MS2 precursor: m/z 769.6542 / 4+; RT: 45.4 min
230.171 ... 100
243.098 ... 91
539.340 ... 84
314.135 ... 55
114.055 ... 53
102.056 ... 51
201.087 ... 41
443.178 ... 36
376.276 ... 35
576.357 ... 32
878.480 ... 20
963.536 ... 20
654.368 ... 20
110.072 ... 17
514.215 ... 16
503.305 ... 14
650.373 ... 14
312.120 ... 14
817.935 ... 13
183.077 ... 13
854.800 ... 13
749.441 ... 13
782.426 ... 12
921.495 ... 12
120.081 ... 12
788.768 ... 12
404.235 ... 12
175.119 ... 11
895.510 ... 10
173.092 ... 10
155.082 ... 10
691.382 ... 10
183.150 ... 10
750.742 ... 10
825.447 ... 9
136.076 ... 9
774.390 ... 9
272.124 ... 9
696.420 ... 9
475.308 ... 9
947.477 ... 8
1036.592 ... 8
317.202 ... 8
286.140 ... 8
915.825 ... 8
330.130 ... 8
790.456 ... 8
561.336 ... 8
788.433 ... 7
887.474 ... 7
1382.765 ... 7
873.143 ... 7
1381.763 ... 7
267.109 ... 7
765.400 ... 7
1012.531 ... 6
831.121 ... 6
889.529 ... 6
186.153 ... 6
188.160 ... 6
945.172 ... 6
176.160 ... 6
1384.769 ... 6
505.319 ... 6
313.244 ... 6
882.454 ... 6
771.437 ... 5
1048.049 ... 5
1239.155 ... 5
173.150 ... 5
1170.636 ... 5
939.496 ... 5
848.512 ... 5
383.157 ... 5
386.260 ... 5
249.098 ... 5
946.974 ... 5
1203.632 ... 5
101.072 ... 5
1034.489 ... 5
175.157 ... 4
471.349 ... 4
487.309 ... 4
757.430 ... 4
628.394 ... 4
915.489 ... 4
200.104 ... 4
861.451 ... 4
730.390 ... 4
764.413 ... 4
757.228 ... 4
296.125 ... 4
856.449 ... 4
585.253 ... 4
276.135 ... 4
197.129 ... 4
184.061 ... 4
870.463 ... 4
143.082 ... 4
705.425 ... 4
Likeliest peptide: (+42.01)-AEAEAAQLK(+229.16)EEGNRHFQLQDYK(+229.16) (prob. 0.99)
PTMs: acetylation on the N-terminus, a TMT 6/10/11-plex tag on K9 and a TMT 6/10/11-plex tag on K22
Molecular formula: C129[13C]8H213N35[15N]2O43
Source protein: Protein unc-45 homolog B (Unc45b, Q8CGY6)
Position in protein: 2-23
Protein's organism: Mus musculus
Fragment annotation: 101.072 -> imm Q, 102.056 -> imm E, 110.072 -> imm H, 114.055 -> b1, 120.081 -> imm F, 136.076 -> imm Y, 143.082 -> int(AA), 173.092 -> int(EA-CO), 183.077 -> int(EA-H2O), 200.104 -> int(AQ), 201.087 -> int(EA), 230.171 -> cleaved tag, 243.098 -> b2, 272.124 -> int(AEA), 276.135 -> int(FQ), 286.140 -> a3, 296.125 -> b3-H2O, 312.120 -> int(EAE-H2O), 314.135 -> b3, 330.130 -> int(EAE), 376.276 -> y1, 443.178 -> b4, 471.349 -> int(LK(+229.16)), 487.309 -> int(K(+229.16)E), 514.215 -> b5, 539.340 -> y2, 585.253 -> b6, 654.368 -> y3, 750.742 -> y14^3+, 764.413 -> y4-H2O, 765.400 -> b18^3+, 782.426 -> y4, 788.433 -> y15^3+, 788.768 -> y15^3+ M+1, 817.935 -> y11^2+, 831.121 -> y16^3+, 854.800 -> y17^3+, 878.480 -> y18^3+, 882.454 -> y12^2+, 895.510 -> y5, 921.495 -> y19^3+, 945.172 -> y20^3+, 946.974 -> y13^2+, 947.477 -> y13^2+ M+1, 1170.636 -> y7

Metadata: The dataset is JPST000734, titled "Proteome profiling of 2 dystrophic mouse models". Material from Mus musculus was analysed. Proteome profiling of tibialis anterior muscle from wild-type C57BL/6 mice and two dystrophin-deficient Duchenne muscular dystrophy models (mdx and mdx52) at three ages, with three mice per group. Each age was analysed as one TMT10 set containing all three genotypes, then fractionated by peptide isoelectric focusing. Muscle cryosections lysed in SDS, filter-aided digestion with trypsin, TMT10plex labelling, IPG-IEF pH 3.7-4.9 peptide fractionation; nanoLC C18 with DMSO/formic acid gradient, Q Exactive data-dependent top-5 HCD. Sample details: strain: C57BL/6 background; material: tibialis anterior muscle; health: mixed: healthy and Duchenne muscular dystrophy models; time: 16 weeks of age; multiplexed genotypes: wild type, mdx, mdx52 (3 mice each); fraction: IEF fraction 51. Protein cleavage by trypsin. The measurements used Q Exactive as the mass spectrometer and HCD for fragmentation.